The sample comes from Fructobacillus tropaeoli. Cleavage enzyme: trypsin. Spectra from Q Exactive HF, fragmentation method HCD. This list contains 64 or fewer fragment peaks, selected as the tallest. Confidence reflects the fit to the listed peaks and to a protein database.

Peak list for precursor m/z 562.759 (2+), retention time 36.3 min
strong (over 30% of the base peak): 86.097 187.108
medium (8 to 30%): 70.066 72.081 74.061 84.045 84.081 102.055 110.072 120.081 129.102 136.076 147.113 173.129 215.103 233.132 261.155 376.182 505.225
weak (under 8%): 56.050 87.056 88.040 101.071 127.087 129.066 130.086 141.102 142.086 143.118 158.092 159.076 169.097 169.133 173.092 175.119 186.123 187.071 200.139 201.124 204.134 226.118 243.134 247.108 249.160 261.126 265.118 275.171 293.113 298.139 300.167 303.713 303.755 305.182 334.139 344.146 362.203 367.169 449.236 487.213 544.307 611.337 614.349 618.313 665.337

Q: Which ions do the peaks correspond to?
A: V immonium 72.08 | E-H2O immonium 84.05 | K-NH3 immonium 84.08 | L/I immonium 86.10 | N immonium 87.06 | a1 88.04 | E immonium 102.06 | y1-H2O 129.10 | y1-NH3 130.09 | Y immonium 136.08 | y1 147.11 | a2 187.11 | b2 215.10 | internal LE 243.13 | y2 261.16 | internal EY-CO 265.12 | internal EY 293.11 | b3 344.15 | y3 376.18 | y4-H2O 487.21 | y4 505.23 | y5 618.31

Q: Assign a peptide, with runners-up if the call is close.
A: DVEYLEDNK
Posterior probability: 99%
Other possibilities: none

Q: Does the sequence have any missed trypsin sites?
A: The peptide contains none.

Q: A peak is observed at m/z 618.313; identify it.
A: That's y5 at m/z 618.313, in other words the last 5 residues (LEDNK), charge 1+.

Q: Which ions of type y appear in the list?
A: y1, y2, y3, y4 and y5.